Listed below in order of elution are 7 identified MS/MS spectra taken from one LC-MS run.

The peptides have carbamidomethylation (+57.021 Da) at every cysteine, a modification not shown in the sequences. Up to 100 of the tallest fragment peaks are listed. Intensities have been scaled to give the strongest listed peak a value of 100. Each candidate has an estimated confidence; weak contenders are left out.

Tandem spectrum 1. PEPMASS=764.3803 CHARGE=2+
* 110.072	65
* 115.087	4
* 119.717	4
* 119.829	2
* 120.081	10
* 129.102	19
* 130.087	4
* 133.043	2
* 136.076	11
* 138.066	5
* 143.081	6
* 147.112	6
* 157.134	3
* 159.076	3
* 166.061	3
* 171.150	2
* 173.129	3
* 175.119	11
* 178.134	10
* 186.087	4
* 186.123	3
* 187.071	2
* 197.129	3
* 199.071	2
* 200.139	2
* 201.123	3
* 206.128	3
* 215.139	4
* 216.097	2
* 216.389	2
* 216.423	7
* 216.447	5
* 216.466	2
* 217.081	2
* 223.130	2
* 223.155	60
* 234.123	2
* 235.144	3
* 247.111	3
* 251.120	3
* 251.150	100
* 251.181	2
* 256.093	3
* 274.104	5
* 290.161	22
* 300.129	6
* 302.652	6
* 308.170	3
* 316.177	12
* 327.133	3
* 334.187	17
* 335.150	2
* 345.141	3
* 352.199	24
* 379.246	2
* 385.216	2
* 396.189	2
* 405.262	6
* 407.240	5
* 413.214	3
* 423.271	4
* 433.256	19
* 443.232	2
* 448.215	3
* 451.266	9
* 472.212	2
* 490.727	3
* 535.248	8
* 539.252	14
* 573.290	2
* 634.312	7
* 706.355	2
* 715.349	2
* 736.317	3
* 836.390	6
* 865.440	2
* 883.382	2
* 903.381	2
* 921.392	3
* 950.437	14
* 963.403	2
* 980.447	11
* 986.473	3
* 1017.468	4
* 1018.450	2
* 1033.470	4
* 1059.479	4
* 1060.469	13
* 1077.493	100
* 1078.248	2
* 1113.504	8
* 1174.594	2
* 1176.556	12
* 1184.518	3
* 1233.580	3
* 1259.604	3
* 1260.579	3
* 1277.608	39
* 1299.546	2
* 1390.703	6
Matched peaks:
| m/z | ion |
|---|---|
| 175.12 | y1 |
| 335.15 | y2 |
| 472.21 | y3 |
| 736.32 | y5 |
| 883.38 | y6 |
| 980.45 | y7 |
| 490.73 | y7++ |
| 1077.49 | y8 |
| 539.25 | y8++ |
| 1176.56 | y9 |
| 1277.61 | y10 |
| 1390.70 | y11 |
| 251.15 | b2 |
| 352.20 | b3 |
| 451.27 | b4 |
| 963.40 | y7-NH3 |
| 1059.48 | y8-H2O |
| 1060.47 | y8-NH3 |
| 1259.60 | y10-H2O |
| 1260.58 | y10-NH3 |
| 334.19 | b3-H2O |
| 433.26 | b4-H2O |
| 223.16 | a2 |
| 423.27 | a4 |
| 173.13 | internal TV-CO |
| 197.13 | internal VP |
| 201.12 | internal TV |
| 215.14 | internal LT |
| 443.23 | internal PPFT |
| 110.07 | H immonium |
| 120.08 | F immonium |
| 133.04 | C(cam) immonium |
| 136.08 | Y immonium |
Interpretation: HLTVPPFTYHCR, 0.99
Modifications: only the fixed ones
Calculated mass: 1526.7453 Da

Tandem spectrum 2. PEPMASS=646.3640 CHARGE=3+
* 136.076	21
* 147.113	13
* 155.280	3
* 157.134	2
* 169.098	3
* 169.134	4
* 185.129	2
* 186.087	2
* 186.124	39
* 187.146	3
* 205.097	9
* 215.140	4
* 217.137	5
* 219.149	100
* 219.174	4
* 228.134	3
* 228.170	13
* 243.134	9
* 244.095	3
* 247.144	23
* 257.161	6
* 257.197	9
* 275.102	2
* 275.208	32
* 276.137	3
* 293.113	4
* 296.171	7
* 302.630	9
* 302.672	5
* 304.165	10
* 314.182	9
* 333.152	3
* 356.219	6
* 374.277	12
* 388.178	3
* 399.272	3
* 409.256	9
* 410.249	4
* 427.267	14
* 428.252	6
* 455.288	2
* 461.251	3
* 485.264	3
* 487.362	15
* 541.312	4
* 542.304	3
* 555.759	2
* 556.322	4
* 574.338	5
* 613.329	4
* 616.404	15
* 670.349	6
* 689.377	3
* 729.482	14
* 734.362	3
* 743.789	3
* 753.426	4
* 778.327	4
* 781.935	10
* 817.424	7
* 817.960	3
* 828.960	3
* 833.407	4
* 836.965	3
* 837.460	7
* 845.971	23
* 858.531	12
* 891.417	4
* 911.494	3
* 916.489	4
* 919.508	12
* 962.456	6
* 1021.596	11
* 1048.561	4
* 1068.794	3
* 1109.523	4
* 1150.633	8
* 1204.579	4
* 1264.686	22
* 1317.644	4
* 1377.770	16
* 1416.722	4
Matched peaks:
| m/z | ion |
|---|---|
| 147.11 | y1 |
| 275.21 | y2 |
| 374.28 | y3 |
| 487.36 | y4 |
| 616.40 | y5 |
| 729.48 | y6 |
| 858.53 | y7 |
| 1021.60 | y8 |
| 1150.63 | y9 |
| 1264.69 | y10 |
| 1377.77 | y11 |
| 689.38 | y11++ |
| 753.43 | y12++ |
| 781.94 | y13++ |
| 845.97 | y15++ |
| 919.51 | y16++ |
| 247.14 | b2 |
| 304.17 | b3 |
| 916.49 | b9 |
| 257.20 | y2-H2O |
| 836.97 | y15-H2O++ |
| 837.46 | y15-NH3++ |
| 542.30 | b6-H2O |
| 219.15 | a2 |
| 186.09 | internal GAG |
| 186.12 | internal GK |
| 205.10 | internal FG |
| 215.14 | internal EI-CO |
| 228.13 | internal LN |
| 228.17 | internal VK |
| 243.13 | internal EI |
| 244.10 | internal NE |
| 257.16 | internal AGK |
| 275.10 | internal EY-H2O |
| 293.11 | internal EY |
| 314.18 | internal GAGK |
| 356.22 | internal IEL |
| 455.29 | internal IELV |
| 485.26 | internal EIEL |
| 136.08 | Y immonium |
Interpretation: VFGAGKLNEYEIELVKK, 0.99
Modifications: none
Calculated mass: 1936.0670 Da

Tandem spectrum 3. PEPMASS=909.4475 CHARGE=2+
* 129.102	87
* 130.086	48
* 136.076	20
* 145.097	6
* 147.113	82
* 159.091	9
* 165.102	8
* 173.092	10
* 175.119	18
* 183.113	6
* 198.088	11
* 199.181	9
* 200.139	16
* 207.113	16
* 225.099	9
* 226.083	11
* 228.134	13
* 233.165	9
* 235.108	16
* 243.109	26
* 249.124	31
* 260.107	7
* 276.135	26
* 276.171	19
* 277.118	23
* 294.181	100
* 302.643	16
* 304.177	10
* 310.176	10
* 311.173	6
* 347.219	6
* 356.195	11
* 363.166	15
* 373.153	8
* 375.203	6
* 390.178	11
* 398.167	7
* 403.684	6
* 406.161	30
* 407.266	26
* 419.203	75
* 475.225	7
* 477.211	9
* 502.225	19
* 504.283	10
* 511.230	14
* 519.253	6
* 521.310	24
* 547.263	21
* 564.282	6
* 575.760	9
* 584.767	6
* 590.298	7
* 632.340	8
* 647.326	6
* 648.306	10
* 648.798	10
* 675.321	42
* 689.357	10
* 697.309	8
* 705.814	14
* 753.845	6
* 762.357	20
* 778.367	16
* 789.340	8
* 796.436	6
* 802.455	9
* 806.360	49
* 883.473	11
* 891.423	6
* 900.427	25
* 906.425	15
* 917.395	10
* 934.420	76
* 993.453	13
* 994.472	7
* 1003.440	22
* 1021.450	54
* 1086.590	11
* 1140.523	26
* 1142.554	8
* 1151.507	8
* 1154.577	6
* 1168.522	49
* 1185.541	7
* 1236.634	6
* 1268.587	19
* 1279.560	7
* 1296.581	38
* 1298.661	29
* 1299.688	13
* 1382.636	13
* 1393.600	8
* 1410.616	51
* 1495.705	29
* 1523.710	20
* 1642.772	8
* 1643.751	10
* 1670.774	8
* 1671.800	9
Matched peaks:
| m/z | ion |
|---|---|
| 147.11 | y1 |
| 294.18 | y2 |
| 407.27 | y3 |
| 521.31 | y4 |
| 796.44 | y6 |
| 883.47 | y7 |
| 304.18 | b2 |
| 419.20 | b3 |
| 547.26 | b4 |
| 675.32 | b5 |
| 806.36 | b6 |
| 934.42 | b7 |
| 1021.45 | b8 |
| 511.23 | b8++ |
| 1168.52 | b9 |
| 584.77 | b9++ |
| 1296.58 | b10 |
| 648.80 | b10++ |
| 1410.62 | b11 |
| 705.81 | b11++ |
| 1523.71 | b12 |
| 762.36 | b12++ |
| 1670.77 | b13 |
| 129.10 | y1-H2O |
| 130.09 | y1-NH3 |
| 276.17 | y2-H2O |
| 504.28 | y4-NH3 |
| 632.34 | y5-NH3 |
| 1495.71 | y12-H2O |
| 1642.77 | y13-H2O |
| 1643.75 | y13-NH3 |
| 789.34 | b6-NH3 |
| 917.40 | b7-NH3 |
| 1003.44 | b8-H2O |
| 502.23 | b8-H2O++ |
| 575.76 | b9-H2O++ |
| 1279.56 | b10-NH3 |
| 1393.60 | b11-NH3 |
| 697.31 | b11-NH3++ |
| 753.85 | b12-NH3++ |
| 647.33 | a5 |
| 778.37 | a6 |
| 906.43 | a7 |
| 993.45 | a8 |
| 1140.52 | a9 |
| 1268.59 | a10 |
| 1382.64 | a11 |
| 900.43 | precursor-NH3++ |
| 200.14 | internal NL-CO |
| 207.11 | internal SF-CO |
| 228.13 | internal NL |
| 235.11 | internal SF |
| 243.11 | internal QN |
| 260.11 | internal QM |
| 276.14 | internal FQ |
| 356.20 | internal QNL |
| 363.17 | internal QSF |
| 375.20 | internal NLF |
| 390.18 | internal FQN |
| 477.21 | internal SFQN |
Interpretation: RFDQQMQSFQNLFK with an M+1 precursor, 0.90
Modifications: none
Calculated mass: 1815.8726 Da

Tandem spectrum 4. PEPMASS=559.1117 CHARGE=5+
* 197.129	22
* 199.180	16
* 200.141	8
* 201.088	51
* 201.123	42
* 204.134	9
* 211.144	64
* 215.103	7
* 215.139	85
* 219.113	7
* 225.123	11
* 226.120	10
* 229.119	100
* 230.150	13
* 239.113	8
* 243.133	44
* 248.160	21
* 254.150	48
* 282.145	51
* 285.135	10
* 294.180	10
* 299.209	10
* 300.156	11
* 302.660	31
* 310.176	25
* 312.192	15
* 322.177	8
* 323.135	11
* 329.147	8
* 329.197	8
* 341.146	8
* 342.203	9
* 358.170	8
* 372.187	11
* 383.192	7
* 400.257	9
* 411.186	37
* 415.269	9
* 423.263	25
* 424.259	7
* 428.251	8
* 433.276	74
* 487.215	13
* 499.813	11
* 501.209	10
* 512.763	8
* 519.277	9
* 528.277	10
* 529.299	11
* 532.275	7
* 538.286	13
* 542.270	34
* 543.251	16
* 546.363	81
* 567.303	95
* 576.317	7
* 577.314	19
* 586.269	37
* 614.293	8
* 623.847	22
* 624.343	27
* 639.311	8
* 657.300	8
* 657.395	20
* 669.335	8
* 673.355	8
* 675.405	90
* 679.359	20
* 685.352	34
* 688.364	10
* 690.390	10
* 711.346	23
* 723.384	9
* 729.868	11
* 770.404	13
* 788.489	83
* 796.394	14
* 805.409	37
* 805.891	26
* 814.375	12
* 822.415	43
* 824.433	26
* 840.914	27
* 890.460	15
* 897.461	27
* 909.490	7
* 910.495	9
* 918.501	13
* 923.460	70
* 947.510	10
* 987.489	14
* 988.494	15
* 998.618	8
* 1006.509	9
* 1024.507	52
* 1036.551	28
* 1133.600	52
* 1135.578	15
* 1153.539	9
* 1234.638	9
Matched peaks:
| m/z | ion |
|---|---|
| 248.16 | y2 |
| 433.28 | y4 |
| 546.36 | y5 |
| 675.41 | y6 |
| 788.49 | y7 |
| 998.62 | y9 |
| 499.81 | y9++ |
| 770.40 | b7 |
| 673.36 | b12++ |
| 897.46 | b16++ |
| 230.15 | y2-H2O |
| 415.27 | y4-H2O |
| 657.40 | y6-H2O |
| 329.20 | y6-H2O++ |
| 624.34 | b6-NH3 |
| 282.15 | internal EIG-H2O |
| 299.21 | internal IGK |
| 300.16 | internal EIG |
| 329.15 | internal VDN |
| 342.20 | internal IEV |
| 358.17 | internal DNK |
| 372.19 | internal NKE |
| 400.26 | internal IGKT |
| 428.25 | internal EIGK |
| 487.22 | internal DNKE |
| 576.32 | internal PIEVH |
| 723.38 | internal PIEVHF |
Interpretation: LAVDNKEPIEVHFSVDPLLEIGKTK, 0.90
Modifications: none
Calculated mass: 2790.5167 Da

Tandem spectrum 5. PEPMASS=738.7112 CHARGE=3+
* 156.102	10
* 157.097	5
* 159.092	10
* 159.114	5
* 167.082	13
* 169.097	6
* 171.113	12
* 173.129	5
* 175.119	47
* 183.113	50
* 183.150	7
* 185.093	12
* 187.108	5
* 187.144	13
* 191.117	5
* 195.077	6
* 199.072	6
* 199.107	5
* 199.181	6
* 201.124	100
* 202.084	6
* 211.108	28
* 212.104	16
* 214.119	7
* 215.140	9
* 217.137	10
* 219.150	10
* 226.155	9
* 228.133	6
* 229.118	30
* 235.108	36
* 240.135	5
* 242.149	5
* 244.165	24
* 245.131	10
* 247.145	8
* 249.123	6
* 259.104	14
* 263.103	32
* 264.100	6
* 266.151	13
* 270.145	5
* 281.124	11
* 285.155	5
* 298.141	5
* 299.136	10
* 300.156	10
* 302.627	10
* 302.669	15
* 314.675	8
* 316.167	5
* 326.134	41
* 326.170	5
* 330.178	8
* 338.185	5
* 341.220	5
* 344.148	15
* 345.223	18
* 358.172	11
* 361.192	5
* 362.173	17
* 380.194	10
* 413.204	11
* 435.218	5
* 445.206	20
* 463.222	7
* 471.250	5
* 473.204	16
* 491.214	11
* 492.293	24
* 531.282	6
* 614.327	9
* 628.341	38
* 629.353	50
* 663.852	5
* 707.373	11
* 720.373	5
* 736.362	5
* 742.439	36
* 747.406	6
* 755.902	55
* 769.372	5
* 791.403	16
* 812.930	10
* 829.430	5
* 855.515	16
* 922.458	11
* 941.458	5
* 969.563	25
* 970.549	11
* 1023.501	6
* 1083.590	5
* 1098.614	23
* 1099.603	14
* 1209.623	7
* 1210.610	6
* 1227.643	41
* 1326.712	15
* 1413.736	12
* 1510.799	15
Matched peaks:
| m/z | ion |
|---|---|
| 175.12 | y1 |
| 345.22 | y3 |
| 492.29 | y4 |
| 629.35 | y5 |
| 742.44 | y6 |
| 855.52 | y7 |
| 969.56 | y8 |
| 1098.61 | y9 |
| 1227.64 | y10 |
| 614.33 | y10++ |
| 1326.71 | y11 |
| 663.85 | y11++ |
| 1413.74 | y12 |
| 707.37 | y12++ |
| 1510.80 | y13 |
| 755.90 | y13++ |
| 812.93 | y14++ |
| 229.12 | b2 |
| 344.15 | b3 |
| 491.21 | b4 |
| 1209.62 | y10-H2O |
| 1210.61 | y10-NH3 |
| 211.11 | b2-H2O |
| 326.13 | b3-H2O |
| 473.20 | b4-H2O |
| 201.12 | a2 |
| 463.22 | a4 |
| 157.10 | internal PS-CO |
| 159.11 | internal SV-CO |
| 167.08 | internal PS-H2O |
| 169.10 | internal SV-H2O |
| 171.11 | internal AV |
| 185.09 | internal PS |
| 187.11 | internal SV |
| 212.10 | internal NP |
| 214.12 | internal VN |
| 219.15 | internal FV-CO |
| 228.13 | internal NL |
| 235.11 | internal DF-CO |
| 247.15 | internal FV |
| 263.10 | internal DF |
| 281.12 | internal NPS-H2O |
| 299.14 | internal NPS |
| 341.22 | internal NLL |
| 362.17 | internal VDF |
| 413.20 | internal PSVE |
Interpretation: EVDFVNPSVEENLLHFAVR, 0.99
Modifications: none
Calculated mass: 2213.1117 Da

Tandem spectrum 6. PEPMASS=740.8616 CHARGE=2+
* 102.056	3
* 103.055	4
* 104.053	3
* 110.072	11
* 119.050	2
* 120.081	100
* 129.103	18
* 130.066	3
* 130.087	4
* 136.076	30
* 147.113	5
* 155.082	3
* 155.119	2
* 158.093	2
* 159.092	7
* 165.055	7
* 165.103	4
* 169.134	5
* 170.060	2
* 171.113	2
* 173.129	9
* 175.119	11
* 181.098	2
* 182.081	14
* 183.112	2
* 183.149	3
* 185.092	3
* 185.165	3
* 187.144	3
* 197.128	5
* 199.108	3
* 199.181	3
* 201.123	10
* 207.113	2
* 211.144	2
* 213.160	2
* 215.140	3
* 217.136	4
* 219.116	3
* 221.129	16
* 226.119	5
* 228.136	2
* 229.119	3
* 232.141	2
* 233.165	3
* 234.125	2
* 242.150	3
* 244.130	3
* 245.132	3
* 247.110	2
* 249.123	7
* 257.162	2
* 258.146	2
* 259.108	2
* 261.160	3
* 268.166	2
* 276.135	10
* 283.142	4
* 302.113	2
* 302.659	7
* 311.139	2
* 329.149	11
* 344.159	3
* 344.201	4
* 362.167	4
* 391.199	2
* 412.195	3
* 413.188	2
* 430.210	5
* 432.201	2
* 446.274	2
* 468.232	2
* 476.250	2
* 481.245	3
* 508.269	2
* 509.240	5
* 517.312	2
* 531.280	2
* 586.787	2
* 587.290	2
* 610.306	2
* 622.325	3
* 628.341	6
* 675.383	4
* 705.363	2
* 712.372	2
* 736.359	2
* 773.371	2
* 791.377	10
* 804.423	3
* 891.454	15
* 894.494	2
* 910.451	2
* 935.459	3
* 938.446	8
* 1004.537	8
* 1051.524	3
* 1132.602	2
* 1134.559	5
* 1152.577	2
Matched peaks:
| m/z | ion |
|---|---|
| 182.08 | y1 |
| 329.15 | y2 |
| 244.13 | b2 |
| 430.21 | b3 |
| 791.38 | b6 |
| 938.45 | b7 |
| 1051.52 | b8 |
| 1152.58 | b9 |
| 311.14 | y2-H2O |
| 226.12 | b2-H2O |
| 412.20 | b3-H2O |
| 413.19 | b3-NH3 |
| 610.31 | b5-H2O |
| 773.37 | b6-H2O |
| 1134.56 | b9-H2O |
| 910.45 | a7 |
| 171.11 | internal PT-CO |
| 181.10 | internal PT-H2O |
| 187.14 | internal LT-CO |
| 197.13 | internal LT-H2O |
| 199.11 | internal PT |
| 215.14 | internal LT |
| 221.13 | internal TF-CO |
| 233.17 | internal FL-CO |
| 249.12 | internal TF |
| 261.16 | internal FL |
| 302.11 | internal DW |
| 509.24 | internal PTYF |
| 622.33 | internal PTYFL |
| 120.08 | F immonium |
| 136.08 | Y immonium |
| 159.09 | W immonium |
Interpretation: KDWPTYFLTFY, 0.99
Modifications: none
Calculated mass: 1479.7075 Da

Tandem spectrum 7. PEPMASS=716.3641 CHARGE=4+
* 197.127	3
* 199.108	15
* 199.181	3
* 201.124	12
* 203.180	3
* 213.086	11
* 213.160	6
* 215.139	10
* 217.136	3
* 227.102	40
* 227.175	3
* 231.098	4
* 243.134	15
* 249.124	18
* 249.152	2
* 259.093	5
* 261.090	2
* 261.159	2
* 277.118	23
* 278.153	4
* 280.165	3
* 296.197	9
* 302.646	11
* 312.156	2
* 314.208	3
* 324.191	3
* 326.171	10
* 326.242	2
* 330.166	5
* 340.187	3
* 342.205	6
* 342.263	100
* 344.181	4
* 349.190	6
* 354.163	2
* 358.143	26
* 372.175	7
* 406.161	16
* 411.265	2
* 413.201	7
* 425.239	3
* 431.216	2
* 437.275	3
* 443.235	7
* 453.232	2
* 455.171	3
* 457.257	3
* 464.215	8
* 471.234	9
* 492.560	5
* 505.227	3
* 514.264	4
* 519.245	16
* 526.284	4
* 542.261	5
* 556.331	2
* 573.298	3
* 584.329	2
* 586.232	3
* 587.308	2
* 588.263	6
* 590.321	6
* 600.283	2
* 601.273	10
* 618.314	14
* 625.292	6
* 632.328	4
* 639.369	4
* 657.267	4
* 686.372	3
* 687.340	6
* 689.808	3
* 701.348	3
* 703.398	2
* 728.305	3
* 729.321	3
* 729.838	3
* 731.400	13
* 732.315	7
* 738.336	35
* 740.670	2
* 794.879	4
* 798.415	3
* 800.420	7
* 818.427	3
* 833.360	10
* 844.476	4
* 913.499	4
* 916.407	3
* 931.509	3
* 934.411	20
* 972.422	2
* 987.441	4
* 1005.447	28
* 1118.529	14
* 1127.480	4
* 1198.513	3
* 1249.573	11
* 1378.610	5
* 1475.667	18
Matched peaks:
| m/z | ion |
|---|---|
| 278.15 | y2 |
| 349.19 | y3 |
| 464.22 | y4 |
| 601.27 | y5 |
| 732.32 | y6 |
| 833.36 | y7 |
| 934.41 | y8 |
| 1005.45 | y9 |
| 1118.53 | y10 |
| 1249.57 | y11 |
| 625.29 | y11++ |
| 1378.61 | y12 |
| 689.81 | y12++ |
| 1475.67 | y13 |
| 738.34 | y13++ |
| 492.56 | y13+++ |
| 794.88 | y14++ |
| 277.12 | b2 |
| 406.16 | b3 |
| 519.25 | b4 |
| 618.31 | b5 |
| 731.40 | b6 |
| 844.48 | b7 |
| 931.51 | b8 |
| 358.14 | y6-NH3++ |
| 916.41 | y8-H2O |
| 987.44 | y9-H2O |
| 913.50 | b8-H2O |
| 249.12 | a2 |
| 590.32 | a5 |
| 703.40 | a6 |
| 197.13 | internal TL-H2O |
| 199.11 | internal PE-CO |
| 199.18 | internal LL-CO |
| 201.12 | internal LS |
| 213.09 | internal ET-H2O |
| 213.16 | internal LV |
| 215.14 | internal TL |
| 227.10 | internal PE |
| 227.18 | internal LL |
| 231.10 | internal ET |
| 243.13 | internal EL |
| 259.09 | internal EE |
| 261.09 | internal EM |
| 296.20 | internal LLS-H2O |
| 312.16 | internal SLE-H2O |
| 314.21 | internal LLS |
| 326.17 | internal LET-H2O |
| 326.24 | internal LVL |
| 330.17 | internal SLE |
| 340.19 | internal LPE |
| 344.18 | internal LET |
| 354.16 | internal EEL-H2O |
| 372.18 | internal EEL |
| 455.17 | internal MHDA |
| 542.26 | internal PEMLA |
Interpretation: FEELVLLSLETLPEMLATTMHDAMK, 0.99
Modifications: none
Calculated mass: 2861.4265 Da

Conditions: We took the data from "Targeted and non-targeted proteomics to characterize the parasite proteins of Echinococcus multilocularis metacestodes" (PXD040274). The sample comes from Echinococcus multilocularis. The study characterises the proteome of in vitro grown Echinococcus multilocularis metacestodes, comparing vesicle tissue, vesicle fluid and conditioned culture medium, plus vesicle fluid from infected mice, and uses targeted proteomics to follow uptake of HA-tagged antigen B subunits. Digestion protease: trypsin. Fragmented using HCD.